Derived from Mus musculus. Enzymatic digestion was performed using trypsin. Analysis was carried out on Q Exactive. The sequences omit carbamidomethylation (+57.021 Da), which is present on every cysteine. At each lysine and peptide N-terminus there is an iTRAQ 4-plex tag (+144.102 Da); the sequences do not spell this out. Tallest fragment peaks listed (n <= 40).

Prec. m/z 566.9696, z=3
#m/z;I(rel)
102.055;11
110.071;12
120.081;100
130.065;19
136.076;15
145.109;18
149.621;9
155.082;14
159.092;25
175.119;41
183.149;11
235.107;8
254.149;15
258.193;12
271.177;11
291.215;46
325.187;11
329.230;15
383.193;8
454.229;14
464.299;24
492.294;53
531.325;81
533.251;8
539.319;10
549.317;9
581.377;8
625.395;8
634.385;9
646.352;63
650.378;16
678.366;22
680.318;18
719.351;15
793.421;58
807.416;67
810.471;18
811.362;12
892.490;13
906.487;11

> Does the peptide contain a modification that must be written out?
No, none to report.

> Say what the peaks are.
y1 +R at 175.119, y5 at 531.325, y6 +D at 646.352, y7 +F at 793.421, y8 +V at 892.490, b1 +I at 258.193, b2 +A at 329.230, b3 +Y at 492.294, b5 +WE at 807.416, b6 +V at 906.487, y2-NH3 at 271.177, a3 at 464.299, int. AY at 235.107, imm(E) at 102.055, imm(F) at 120.081, imm(Y) at 136.076, imm(W) at 159.092, cleaved tag at 145.109

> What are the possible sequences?
  IAYWEVFDGSVIR - very high, 99%

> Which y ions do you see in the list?
y1, y5, y6, y7 and y8.